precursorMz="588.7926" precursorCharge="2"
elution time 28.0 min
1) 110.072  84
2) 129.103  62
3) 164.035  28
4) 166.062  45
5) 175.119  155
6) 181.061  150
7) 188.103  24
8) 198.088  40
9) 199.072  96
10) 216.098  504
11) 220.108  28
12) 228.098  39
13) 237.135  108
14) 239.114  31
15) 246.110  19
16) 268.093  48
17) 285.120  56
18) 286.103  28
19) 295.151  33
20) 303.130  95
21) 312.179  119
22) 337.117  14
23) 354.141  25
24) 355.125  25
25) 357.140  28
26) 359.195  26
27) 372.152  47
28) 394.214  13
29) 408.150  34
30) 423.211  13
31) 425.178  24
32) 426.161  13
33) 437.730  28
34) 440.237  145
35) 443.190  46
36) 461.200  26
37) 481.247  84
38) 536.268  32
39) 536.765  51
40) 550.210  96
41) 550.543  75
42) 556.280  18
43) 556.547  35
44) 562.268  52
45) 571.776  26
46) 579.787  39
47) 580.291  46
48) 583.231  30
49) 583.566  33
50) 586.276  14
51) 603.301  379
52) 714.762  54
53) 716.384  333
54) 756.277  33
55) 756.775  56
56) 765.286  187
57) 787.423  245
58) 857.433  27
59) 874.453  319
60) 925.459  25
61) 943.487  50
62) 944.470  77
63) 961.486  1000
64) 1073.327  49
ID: SQSSALYQHR [firm]
Modifications: none; Calculated mass: 1175.5683 Da; Backbone bonds with an ion: 8 of 9
Matched peaks:
m/z 110.072: H immonium
m/z 175.119: y1
m/z 188.103: a2
m/z 198.088: b2-H2O
m/z 199.072: b2-NH3
m/z 216.098: b2
m/z 228.098: internal SSA-H2O
m/z 246.110: internal SSA
m/z 285.120: b3-H2O
m/z 286.103: b3-NH3
m/z 295.151: y2-NH3
m/z 303.130: b3
m/z 312.179: y2
m/z 359.195: internal SSAL
m/z 372.152: b4-H2O
m/z 394.214: y6++
m/z 423.211: y3-NH3
m/z 437.730: y7++
m/z 440.237: y3
m/z 443.190: b5-H2O
m/z 461.200: b5
m/z 481.247: y8++
m/z 536.268: y9-H2O++
m/z 536.765: y9-NH3++
m/z 579.787: parent-H2O++
m/z 580.291: parent-H2O++ iso1
m/z 586.276: y4-NH3
m/z 603.301: y4
m/z 716.384: y5
m/z 787.423: y6
m/z 857.433: y7-NH3
m/z 874.453: y7
m/z 961.486: y8

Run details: organism=Homo sapiens. Fragmentation by HCD.